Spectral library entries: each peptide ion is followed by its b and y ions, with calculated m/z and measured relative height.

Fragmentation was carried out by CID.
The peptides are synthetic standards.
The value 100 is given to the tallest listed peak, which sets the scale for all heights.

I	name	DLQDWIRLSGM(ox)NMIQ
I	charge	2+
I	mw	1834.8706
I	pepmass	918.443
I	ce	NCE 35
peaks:
260.160;2 y2
391.201;2 y3
472.204;2 b4
505.244;5 y4
564.296;2 b9++
652.279;1 y5
658.283;6 b5
666.324;1 b11++
709.301;13 y6
723.346;8 b12++
740.358;1 y12++
771.367;14 b6
788.866;78 b13++
796.333;14 y7
804.387;3 y13++
845.408;100 b14++
860.929;3 y14++
909.417;13 y8
927.468;8 b7
1040.552;17 b8
1065.518;18 y9
1127.584;24 b9
1178.602;4 y10
1184.606;3 b10
1331.641;10 b11
1364.681;2 y11
1445.684;2 b12
1479.708;2 y12
1576.725;20 b13
1689.809;9 b14

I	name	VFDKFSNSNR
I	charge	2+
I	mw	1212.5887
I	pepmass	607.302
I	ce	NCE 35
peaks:
175.119;1 y1
247.144;8 b2
289.162;4 y2
362.171;9 b3
362.672;4 y6++
376.194;9 y3
426.720;34 y7++
463.224;8 b8++
484.233;47 y8++
490.237;22 y4
520.246;4 b9++
557.767;39 y9++
577.269;65 y5
637.334;17 b5
724.337;100 y6
838.409;4 b7
852.432;16 y7
925.441;3 b8
967.459;29 y8
1039.484;8 b9

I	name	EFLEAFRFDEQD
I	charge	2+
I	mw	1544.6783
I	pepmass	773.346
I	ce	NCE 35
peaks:
262.103;9 y2
277.118;4 b2
390.202;3 b3
391.146;7 y3
478.709;2 y7++
506.173;5 y4
519.245;6 b4
520.764;2 b8++
578.277;5 b9++
590.282;12 b5
635.291;20 y10++
642.798;12 b10++
653.241;33 y5
706.828;100 b11++
708.825;10 y11++
737.350;33 b6
809.342;40 y6
893.452;28 b7
956.411;32 y7
1027.448;28 y8
1040.520;21 b8
1155.547;23 b9
1156.491;35 y9
1269.575;7 y10
1284.589;26 b10

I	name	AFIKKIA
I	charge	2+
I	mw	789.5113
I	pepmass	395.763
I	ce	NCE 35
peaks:
203.139;6 y2
219.113;53 b2
286.710;34 y5++
331.234;22 y3
332.197;9 b3
351.239;66 b6++
360.244;81 y6++
459.329;38 y4
460.292;9 b4
572.413;100 y5
588.387;16 b5
701.471;9 b6
719.481;3 y6

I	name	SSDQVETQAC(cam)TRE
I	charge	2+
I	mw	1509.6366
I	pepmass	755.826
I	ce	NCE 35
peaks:
290.098;2 b3
304.162;9 y2
382.671;2 y6++
405.209;23 y3
418.157;9 b4
517.225;25 b5
547.251;3 y9++
565.240;54 y4
611.280;12 y10++
636.277;75 y5
646.268;26 b6
668.794;13 y11++
682.299;100 b12++
712.310;13 y12++
747.316;28 b7
764.336;25 y6
865.383;69 y7
875.374;28 b8
946.411;31 b9
994.426;99 y8
1093.494;27 y9
1106.442;16 b10
1207.490;7 b11
1221.553;2 y10

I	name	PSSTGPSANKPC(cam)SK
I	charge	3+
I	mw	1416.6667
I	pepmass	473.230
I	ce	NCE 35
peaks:
185.092;23 b2
272.124;3 b3
367.187;2 y6++
373.172;5 b4
394.175;2 y3
430.193;1 b5
446.221;2 y8++
464.230;7 b10++
491.228;15 y4
494.748;13 y9++
523.258;45 y10++
573.782;30 y11++
592.772;2 b12++
614.278;1 b7
617.298;100 y12++
619.323;6 y5
660.814;18 y13++
733.366;3 y6
799.358;1 b9
804.403;1 y7